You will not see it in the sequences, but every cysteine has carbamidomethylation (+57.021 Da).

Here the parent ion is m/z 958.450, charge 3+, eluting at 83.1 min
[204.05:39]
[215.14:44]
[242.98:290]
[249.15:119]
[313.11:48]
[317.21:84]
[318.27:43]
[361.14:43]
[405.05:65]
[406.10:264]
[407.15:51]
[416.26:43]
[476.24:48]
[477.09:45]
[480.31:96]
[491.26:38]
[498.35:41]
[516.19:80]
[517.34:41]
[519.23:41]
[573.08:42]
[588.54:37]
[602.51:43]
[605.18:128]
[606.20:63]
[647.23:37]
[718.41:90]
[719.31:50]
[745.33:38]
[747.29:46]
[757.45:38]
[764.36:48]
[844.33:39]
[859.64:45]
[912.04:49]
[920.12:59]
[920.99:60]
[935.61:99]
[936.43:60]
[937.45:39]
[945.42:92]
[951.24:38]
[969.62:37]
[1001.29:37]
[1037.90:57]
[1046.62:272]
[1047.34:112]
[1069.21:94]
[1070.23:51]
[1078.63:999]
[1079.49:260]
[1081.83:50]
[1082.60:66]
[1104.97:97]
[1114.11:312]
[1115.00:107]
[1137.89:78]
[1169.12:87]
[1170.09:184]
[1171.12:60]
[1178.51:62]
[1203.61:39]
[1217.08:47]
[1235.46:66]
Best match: IEYIQAPGTMEGGDVMM(ox)VGNHFYIGK (confidence 0.45); or IEYIQAPGTMEGGDVM(ox)MVGNHFYIGK (confidence 0.35); or IEYIQAPGTM(ox)EGGDVMMVGNHFYIGK (confidence 0.20)
Protein match: Amidinotransferase (HMPREF0389_01354, D6GTB6)
Measured neutral mass: 2872.328 Da
Ions assigned, assuming the first:
1078.63  y20++
1114.11  y21++
242.98  b2
1046.62  b20-H2O++
406.10  b3
935.61  y8
480.31  y4
945.42  a9
718.41  b6
1169.12  y22-H2O++
317.21  y3
936.43  y8 iso1
407.15  b3 iso1
719.31  b6 iso1
764.36  y6
215.14  a2
519.23  b4
204.05  y2
951.24  y17++
647.23  b5

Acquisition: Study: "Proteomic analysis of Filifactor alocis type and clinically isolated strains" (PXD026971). Sample origin: Filifactor alocis. The sample: material: cells; medium: fastidious anaerobe agar; time: 3 days; extract: tryptic digest (PreOmics iST). The proteins underwent trypsin digestion. Acquisition details: instrument Orbitrap Fusion, fragmentation HCD. Low-resolution MS/MS; allow 0.5 m/z on fragment masses.